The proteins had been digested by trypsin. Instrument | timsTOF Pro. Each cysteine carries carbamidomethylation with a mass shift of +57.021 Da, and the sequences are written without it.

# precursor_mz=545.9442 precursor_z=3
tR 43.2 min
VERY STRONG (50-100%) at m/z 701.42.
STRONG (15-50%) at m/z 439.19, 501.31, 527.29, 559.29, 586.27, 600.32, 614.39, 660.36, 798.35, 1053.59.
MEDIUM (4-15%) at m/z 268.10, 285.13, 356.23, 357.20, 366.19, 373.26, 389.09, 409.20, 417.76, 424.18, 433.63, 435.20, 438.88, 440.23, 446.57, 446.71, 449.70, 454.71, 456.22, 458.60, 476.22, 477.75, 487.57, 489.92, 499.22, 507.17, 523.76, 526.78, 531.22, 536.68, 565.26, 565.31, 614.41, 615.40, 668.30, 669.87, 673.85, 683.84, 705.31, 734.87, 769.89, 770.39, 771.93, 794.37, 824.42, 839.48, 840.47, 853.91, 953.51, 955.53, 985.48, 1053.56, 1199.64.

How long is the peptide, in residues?
14 amino acid residues.

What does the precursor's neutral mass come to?
First m/z − 1.00728, then × 3: 1634.811 Da.

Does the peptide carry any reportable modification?
No modifications to list.

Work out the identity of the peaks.
373.26	y3
501.31	y4
614.39	y5
701.42	y6
953.51	y8
526.78	y9^2
1199.64	y10
600.32	y10^2
769.89	y13^2
798.35	b7
356.23	y3-NH3
660.36	y11-NH3^2
439.19	int. VDHS
770.39	y13^2 M+1

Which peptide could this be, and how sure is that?
PAMHFVDHSLQVVR, very strong

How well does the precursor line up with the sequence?
With a calculated m/z of 545.9523, the error comes to -14.9 ppm.

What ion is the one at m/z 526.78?
At m/z 526.78 the ion is y9^2, which denotes the last 9 residues (VDHSLQVVR), charge 2+.

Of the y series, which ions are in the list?
y3, y4, y5, y6, y8, y9, y10 and y13.